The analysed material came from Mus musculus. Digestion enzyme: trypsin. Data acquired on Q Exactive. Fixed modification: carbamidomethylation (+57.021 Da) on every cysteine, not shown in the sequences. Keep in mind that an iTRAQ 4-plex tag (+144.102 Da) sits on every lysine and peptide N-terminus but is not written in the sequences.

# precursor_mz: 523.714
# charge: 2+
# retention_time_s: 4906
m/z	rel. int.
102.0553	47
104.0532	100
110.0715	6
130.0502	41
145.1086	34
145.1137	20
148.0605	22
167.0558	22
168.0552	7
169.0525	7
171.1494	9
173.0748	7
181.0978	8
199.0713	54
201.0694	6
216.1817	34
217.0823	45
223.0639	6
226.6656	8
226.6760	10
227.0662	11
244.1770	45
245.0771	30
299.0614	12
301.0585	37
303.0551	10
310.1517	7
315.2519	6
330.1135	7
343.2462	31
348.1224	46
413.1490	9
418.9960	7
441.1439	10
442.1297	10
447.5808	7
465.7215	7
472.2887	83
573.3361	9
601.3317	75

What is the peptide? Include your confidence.
1) VVEEMS[Phospho]E | firm

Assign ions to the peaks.
102.0553 = imm(E), 104.0532 = imm(M), 130.0502 = y(1)-18, 145.1086 = whole tag, 148.0605 = y(1), 216.1817 = a(1), 217.0823 = y(2)-98, 244.1770 = b(1), 315.2519 = a(2), 343.2462 = b(2), 348.1224 = y(3)-98, 472.2887 = b(3), 573.3361 = a(4), 601.3317 = b(4)

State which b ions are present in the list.
b1, b2, b3 and b4.